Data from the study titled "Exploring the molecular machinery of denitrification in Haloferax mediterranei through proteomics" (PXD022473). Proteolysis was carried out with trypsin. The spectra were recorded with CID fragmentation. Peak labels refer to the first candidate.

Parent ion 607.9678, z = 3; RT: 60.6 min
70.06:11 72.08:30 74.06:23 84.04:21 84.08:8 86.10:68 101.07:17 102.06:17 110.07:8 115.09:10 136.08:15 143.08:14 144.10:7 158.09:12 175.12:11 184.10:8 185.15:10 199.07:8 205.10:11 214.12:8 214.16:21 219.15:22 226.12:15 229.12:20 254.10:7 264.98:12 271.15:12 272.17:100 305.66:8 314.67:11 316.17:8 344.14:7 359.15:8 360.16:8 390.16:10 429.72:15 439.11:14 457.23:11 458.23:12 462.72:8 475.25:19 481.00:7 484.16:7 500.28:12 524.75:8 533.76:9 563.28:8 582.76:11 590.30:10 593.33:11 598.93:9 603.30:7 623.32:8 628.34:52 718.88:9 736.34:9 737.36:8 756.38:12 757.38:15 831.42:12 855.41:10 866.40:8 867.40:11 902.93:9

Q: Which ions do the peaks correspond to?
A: 175.12 y1 +R | 272.17 y2 +P | 500.28 y4 +ID | 628.34 y5 +Q | 314.67 y5++ | 757.38 y6 +E | 429.72 y7++ +T | 736.34 b6 | 158.09 y1-NH3 | 305.66 y5-H2O++ | 226.12 b2-H2O | 390.16 b3-NH3 | 831.42 b7-H2O | 524.75 b9-NH3++ | 229.12 int ID | 344.14 int DID | 457.23 int IDID | 70.06 Imm-P | 74.06 Imm-T | 84.04 Imm-E-H2O | 86.10 Imm-L/I | 101.07 Imm-Q | 136.08 Imm-Y

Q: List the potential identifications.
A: DKYTIDIDTEQIDPR
Estimated probability: 99%
Other possibilities: n/a